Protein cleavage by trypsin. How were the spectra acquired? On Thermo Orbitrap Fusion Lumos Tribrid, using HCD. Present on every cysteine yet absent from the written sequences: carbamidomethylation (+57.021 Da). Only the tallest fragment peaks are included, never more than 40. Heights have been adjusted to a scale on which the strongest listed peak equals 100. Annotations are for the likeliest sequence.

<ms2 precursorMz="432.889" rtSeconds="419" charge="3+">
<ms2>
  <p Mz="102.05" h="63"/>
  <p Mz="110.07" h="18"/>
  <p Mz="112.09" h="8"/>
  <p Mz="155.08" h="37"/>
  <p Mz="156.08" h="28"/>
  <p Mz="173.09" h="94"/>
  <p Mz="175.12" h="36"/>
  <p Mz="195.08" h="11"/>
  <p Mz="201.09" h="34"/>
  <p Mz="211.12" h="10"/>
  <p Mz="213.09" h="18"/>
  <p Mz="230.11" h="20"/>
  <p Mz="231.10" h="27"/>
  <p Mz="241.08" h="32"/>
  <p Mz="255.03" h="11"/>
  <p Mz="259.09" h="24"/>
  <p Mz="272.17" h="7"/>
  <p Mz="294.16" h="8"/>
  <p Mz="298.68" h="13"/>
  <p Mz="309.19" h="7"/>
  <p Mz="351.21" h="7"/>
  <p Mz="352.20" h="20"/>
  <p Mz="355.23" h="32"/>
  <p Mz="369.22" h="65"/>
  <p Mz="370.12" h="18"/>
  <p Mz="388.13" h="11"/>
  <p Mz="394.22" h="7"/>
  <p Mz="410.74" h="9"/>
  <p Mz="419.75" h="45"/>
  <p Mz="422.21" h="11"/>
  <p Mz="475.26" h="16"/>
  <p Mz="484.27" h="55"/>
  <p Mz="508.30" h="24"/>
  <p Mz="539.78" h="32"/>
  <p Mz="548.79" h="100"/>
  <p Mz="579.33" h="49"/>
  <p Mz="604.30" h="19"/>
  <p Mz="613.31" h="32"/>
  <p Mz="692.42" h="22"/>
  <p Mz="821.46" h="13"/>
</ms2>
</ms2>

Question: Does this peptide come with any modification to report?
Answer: The answer is no.

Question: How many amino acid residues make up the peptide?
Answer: It has 11 residues.

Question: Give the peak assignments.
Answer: 102.05 is imm(E); 112.09 is imm(R-NH3); 173.09 is a2; 175.12 is y1; 201.09 is b2; 231.10 is internal-EE-CO; 241.08 is internal-EE-H2O; 259.09 is internal-EE; 272.17 is y2; 298.68 is y5^2+; 351.21 is y3-H2O; 352.20 is y3-NH3; 355.23 is y6^2+; 369.22 is y3; 370.12 is internal-EEE-H2O; 388.13 is internal-EEE; 410.74 is y7-H2O^2+; 419.75 is y7^2+; 475.26 is y8-H2O^2+; 484.27 is y8^2+; 508.30 is y4-NH3; 539.78 is y9-H2O^2+; 548.79 is y9^2+; 579.33 is y5-NH3; 604.30 is y10-H2O^2+; 613.31 is y10^2+; 692.42 is y6-NH3; 821.46 is y7-NH3

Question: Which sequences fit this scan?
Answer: AEEEELARPPR (0.99)